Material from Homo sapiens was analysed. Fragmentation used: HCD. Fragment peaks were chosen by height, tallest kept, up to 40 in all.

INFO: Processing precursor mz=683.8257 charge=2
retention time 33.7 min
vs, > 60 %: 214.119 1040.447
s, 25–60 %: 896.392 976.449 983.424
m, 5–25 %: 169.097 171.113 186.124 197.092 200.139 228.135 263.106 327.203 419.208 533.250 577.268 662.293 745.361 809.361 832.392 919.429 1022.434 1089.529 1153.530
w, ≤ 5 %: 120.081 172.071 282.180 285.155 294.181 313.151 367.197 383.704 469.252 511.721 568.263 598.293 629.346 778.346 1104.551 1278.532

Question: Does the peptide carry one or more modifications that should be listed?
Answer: Yes, the peptide has oxidation on M12.

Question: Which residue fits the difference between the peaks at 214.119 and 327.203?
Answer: The gap is 113.084, which matches leucine or isoleucine (L/I), residue mass 113.084.

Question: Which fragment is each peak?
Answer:
F immonium 120.081
internal-IG 171.113
a2 186.124
b2-NH3 197.092
internal-NI-CO 200.139
b2 214.119
internal-NI 228.135
y2 263.106
internal-NIG 285.155
b3 327.203
b4-NH3 367.197
y3 419.208
y4-CH4SO 469.252
y9-H2O(2+) 511.721
y4 533.250
y10-H2O(2+) 568.263
y10(2+) 577.268
y5-CH4SO 598.293
y5 662.293
y6-CH4SO 745.361
y6 809.361
y7-CH4SO 832.392
y7 896.392
y8-CH4SO 919.429
y9-CH4SO 976.449
y8 983.424
y9-H2O 1022.434
y9 1040.447
y10-CH4SO 1089.529
b10 1104.551
y10 1153.530

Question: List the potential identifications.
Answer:
  VNIGSSFENRPM[+15.9949]: 99%

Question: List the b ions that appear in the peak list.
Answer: b2, b3 and b10.

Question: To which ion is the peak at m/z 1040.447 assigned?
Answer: The ion observed at m/z 1040.447 is y9. It represents the last 9 residues (GSSFENRPM), charge 1+.

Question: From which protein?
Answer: Carboxypeptidase A2 (CPA2, P48052), residues 147 to 158.

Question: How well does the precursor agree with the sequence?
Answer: Using the theoretical m/z of 683.8246, one obtains an error of +1.6 ppm.